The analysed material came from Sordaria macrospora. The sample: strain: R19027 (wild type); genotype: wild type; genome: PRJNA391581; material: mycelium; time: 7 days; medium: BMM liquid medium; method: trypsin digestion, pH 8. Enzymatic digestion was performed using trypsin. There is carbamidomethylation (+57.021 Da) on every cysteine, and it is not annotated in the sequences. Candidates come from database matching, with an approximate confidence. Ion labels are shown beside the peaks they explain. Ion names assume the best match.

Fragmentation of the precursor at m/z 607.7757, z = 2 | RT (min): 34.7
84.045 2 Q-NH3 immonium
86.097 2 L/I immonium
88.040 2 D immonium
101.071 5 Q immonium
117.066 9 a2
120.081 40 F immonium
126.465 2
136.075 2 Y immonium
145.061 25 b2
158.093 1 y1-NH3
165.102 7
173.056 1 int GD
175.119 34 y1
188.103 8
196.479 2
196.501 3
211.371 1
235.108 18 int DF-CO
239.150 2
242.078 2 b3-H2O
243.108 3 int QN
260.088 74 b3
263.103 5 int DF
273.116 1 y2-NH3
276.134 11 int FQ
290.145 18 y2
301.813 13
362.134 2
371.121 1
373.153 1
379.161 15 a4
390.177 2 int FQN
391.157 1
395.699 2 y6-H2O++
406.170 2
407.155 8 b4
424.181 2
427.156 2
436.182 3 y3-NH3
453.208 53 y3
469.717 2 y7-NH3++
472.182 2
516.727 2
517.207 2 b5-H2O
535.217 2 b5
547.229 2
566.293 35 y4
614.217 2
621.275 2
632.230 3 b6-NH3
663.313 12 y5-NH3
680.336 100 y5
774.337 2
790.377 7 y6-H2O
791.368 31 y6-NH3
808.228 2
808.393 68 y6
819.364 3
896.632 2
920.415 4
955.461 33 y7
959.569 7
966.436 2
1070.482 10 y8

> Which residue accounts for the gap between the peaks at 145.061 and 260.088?
Measured gap 115.027 versus residue mass 115.027: a match to aspartate (D).

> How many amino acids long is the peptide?
It contains 10 residues.

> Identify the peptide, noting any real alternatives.
SGDFQNLYDR (confidence 99%)

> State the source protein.
Cell wall mannoprotein PIR1-like C-terminal domain-containing protein (SMACR_07128, A0A8S8ZYR4), residues 132 to 141.

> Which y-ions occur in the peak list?
y1, y2, y3, y4, y5, y6, y7 and y8.